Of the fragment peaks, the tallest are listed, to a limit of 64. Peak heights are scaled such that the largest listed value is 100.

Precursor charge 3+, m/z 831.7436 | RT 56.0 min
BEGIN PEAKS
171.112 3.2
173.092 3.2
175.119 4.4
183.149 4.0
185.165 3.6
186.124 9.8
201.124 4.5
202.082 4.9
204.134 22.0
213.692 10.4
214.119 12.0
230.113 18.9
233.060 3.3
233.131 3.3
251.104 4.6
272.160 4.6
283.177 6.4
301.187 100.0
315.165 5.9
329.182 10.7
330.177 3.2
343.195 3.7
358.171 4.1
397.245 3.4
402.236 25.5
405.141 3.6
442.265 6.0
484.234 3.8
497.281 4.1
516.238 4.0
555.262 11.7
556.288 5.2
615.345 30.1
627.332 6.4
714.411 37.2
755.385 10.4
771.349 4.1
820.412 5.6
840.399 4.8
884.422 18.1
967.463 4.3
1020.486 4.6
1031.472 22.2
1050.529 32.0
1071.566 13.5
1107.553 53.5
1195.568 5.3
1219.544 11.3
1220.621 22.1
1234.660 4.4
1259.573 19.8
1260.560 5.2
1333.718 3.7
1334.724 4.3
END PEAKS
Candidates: {"IGTFHAQEM(+15.99)IDYGSNVVGGVTPGK": "firm, 99%"}
Modifications: oxidation on M9; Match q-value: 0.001; Precursor neutral mass: 2492.209 Da; Residues whose order the peaks leave open: I1-G2, F4-H5, I10-D11, G13-V16, G18-V20, G23-K24
Explained peaks:
| m/z | ion |
|---|---|
| 171.11 | b2 |
| 186.12 | y2-H2O |
| 201.12 | internal VT |
| 202.08 | internal SN |
| 204.13 | y2 |
| 214.12 | internal NV |
| 272.16 | b3 |
| 283.18 | y3-H2O |
| 301.19 | y3 |
| 315.17 | internal GGVT |
| 358.17 | internal GSNV |
| 402.24 | y4 |
| 405.14 | internal QEM(+15.99) |
| 484.23 | internal FHAQ |
| 516.24 | b9++ |
| 556.29 | b5 |
| 615.35 | y7 |
| 627.33 | b6 |
| 714.41 | y8 |
| 755.39 | b7 |
| 884.42 | b8 |
| 967.46 | b9-CH4SO |
| 1031.47 | b9 |
| 1071.57 | y12 |
| 1195.57 | b11-CH4SO |
| 1234.66 | y13 |
| 1259.57 | b11 |

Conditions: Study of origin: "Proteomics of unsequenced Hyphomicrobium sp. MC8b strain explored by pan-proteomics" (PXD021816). Material from Hyphomicrobium sp. MC8b was analysed. Experimental condition: strain: MC8b; material: cells; medium: mineral minimal medium; time: exponential phase; genome: PRJEB40967. Proteins were cut into peptides with trypsin. The data come from Q Exactive HF.